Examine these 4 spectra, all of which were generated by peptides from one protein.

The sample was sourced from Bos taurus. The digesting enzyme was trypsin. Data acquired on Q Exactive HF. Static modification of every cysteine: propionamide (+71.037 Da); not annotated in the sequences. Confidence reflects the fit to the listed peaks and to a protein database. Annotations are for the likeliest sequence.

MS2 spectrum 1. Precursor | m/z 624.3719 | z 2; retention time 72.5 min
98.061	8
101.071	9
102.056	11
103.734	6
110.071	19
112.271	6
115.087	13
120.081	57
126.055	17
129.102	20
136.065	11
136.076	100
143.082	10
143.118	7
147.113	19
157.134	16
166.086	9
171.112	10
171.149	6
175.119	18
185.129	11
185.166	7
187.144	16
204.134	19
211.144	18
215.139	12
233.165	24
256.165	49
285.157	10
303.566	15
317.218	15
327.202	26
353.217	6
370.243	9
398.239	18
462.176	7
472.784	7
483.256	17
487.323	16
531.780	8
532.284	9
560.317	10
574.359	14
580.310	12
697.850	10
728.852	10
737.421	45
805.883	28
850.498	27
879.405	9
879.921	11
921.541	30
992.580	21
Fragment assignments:
| m/z | ion |
|---|---|
| 147.113 | y1 +K |
| 204.134 | y2 +G |
| 317.218 | y3 +L |
| 487.323 | y5 +GL |
| 574.359 | y6 +S |
| 737.421 | y7 +Y |
| 850.498 | y8 +I |
| 921.541 | y9 +A |
| 992.580 | y10 +A |
| 143.082 | b2 +AA |
| 256.165 | b3 +L |
| 327.202 | b4 +A |
| 398.239 | b5 +A |
| 129.102 | y1-H2O |
| 115.087 | a2 |
| 370.243 | a5 |
| 143.118 | int. GL-CO |
| 157.134 | int. AL-CO |
| 171.112 | int. GL |
| 185.129 | int. AL |
| 136.076 | imm(Y) |
Suggested sequence: AALAAIYSGLLGK, probability 99%

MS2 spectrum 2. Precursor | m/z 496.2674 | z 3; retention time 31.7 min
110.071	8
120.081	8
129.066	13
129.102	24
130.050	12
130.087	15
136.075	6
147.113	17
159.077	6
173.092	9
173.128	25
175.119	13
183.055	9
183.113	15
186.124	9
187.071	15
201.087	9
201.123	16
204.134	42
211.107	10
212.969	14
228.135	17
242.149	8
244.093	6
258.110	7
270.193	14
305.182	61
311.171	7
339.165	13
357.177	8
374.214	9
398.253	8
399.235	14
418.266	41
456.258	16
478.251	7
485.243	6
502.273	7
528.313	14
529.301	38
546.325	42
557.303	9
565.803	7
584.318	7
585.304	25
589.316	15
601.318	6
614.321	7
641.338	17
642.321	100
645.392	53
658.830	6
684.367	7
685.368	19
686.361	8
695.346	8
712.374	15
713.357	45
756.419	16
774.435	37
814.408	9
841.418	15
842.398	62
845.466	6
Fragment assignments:
| m/z | ion |
|---|---|
| 147.113 | y1 +K |
| 204.134 | y2 +G |
| 305.182 | y3 +T |
| 418.266 | y4 +L |
| 546.325 | y5 +Q |
| 645.392 | y6 +V |
| 774.435 | y7 +E |
| 845.466 | y8 +A |
| 270.193 | b2 +RL |
| 399.235 | b3 +Q[+0.9840] |
| 456.258 | b4 +G |
| 585.304 | b5 +E |
| 642.321 | b6 +G |
| 713.357 | b7 +A |
| 842.398 | b8 +E |
| 129.102 | y1-H2O |
| 130.087 | y1-NH3 |
| 186.124 | y2-H2O |
| 201.123 | y4-NH3^2+ |
| 528.313 | y5-H2O |
| 529.301 | y5-NH3 |
| 756.419 | y7-H2O |
| 695.346 | b7-H2O |
| 557.303 | a5 |
| 614.321 | a6 |
| 814.408 | a8 |
| 129.066 | int. GA |
| 159.077 | int. TG |
| 173.092 | int. AE-CO |
| 187.071 | int. Q[+0.9840]G |
| 201.087 | int. AE |
| 228.135 | int. VQ |
| 242.149 | int. QL |
| 244.093 | int. GEG |
| 258.110 | int. EGA |
| 339.165 | int. EVQ-H2O |
| 357.177 | int. EVQ |
Suggested sequence: RLQ[+0.9840]GEGAEVQLTGK, probability 98%

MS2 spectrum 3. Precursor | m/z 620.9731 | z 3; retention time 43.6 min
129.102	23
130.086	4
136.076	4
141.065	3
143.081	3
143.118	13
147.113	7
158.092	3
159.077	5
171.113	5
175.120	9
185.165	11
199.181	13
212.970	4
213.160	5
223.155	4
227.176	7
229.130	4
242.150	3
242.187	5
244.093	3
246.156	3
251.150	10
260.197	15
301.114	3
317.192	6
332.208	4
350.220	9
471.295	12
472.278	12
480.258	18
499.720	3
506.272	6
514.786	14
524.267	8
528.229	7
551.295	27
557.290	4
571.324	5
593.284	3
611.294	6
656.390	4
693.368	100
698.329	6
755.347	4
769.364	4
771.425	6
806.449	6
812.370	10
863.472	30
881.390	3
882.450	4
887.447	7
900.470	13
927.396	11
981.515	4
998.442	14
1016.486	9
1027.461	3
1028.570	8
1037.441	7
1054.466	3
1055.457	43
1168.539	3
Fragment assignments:
| m/z | ion |
|---|---|
| 175.120 | y1 +R |
| 246.156 | y2 +A |
| 317.192 | y3 +A |
| 480.258 | y4 +Y |
| 551.295 | y5 +A |
| 693.368 | y7 +AA |
| 806.449 | y8 +I |
| 863.472 | y9 +G |
| 251.150 | b2 +HL |
| 350.220 | b3 +V |
| 524.267 | b4 +C |
| 611.294 | b5 +S |
| 698.329 | b6 +S |
| 755.347 | b7 +G |
| 812.370 | b8 +G |
| 927.396 | b9 +N[+0.9840] |
| 998.442 | b10 +A |
| 499.720 | b10^2+ |
| 1055.457 | b11 +G |
| 528.229 | b11^2+ |
| 1168.539 | b12 +I |
| 158.092 | y1-NH3 |
| 229.130 | y2-NH3 |
| 332.208 | b3-H2O |
| 593.284 | b5-H2O |
| 1037.441 | b11-H2O |
| 223.155 | a2 |
| 1027.461 | a11 |
| 143.081 | int. AA |
| 143.118 | int. GI-CO |
| 171.113 | int. GI |
| 185.165 | int. LV-CO |
| 213.160 | int. LV |
| 242.150 | int. AGI |
| 244.093 | int. GN[+0.9840]A |
| 301.114 | int. GGN[+0.9840]A |
| 136.076 | imm(Y) |
Suggested sequence: HLVCSSGGN[+0.9840]AGIAAAYAAR, probability 99%

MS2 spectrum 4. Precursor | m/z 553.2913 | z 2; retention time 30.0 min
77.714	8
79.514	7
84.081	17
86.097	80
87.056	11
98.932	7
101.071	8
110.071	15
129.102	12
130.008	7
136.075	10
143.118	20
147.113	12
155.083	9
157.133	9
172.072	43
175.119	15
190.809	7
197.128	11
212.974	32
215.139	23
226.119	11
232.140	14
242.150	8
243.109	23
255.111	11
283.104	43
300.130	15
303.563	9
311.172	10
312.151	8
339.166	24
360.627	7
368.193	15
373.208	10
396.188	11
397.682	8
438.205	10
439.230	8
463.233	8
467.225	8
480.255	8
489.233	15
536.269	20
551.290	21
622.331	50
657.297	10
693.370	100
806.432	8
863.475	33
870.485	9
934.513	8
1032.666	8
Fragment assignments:
| m/z | ion |
|---|---|
| 175.119 | y1 +R |
| 480.255 | y4 +YAA |
| 551.290 | y5 +A |
| 622.331 | y6 +A |
| 693.370 | y7 +A |
| 863.475 | y9 +GI |
| 934.513 | y10 +A |
| 172.072 | b2 +GN |
| 243.109 | b3 +A |
| 300.130 | b4 +G |
| 463.233 | y4-NH3 |
| 283.104 | b4-NH3 |
| 396.188 | b5-NH3 |
| 467.225 | b6-NH3 |
| 242.150 | int. AGI |
| 86.097 | imm(L/I) |
| 87.056 | imm(N) |
| 136.075 | imm(Y) |
Suggested sequence: GNAGIAAAYAAR, probability 99%

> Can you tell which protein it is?
L-serine deaminase (SDSL, A5PKH5).

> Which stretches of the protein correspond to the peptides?
HLVCSSGGNAGIAAAYAAR (66-84), GNAGIAAAYAAR (73-84), RLQGEGAEVQLTGK (105-118), AALAAIYSGLLGK (278-290).

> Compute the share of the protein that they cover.
Covered: 46 of 329 residues = 14%.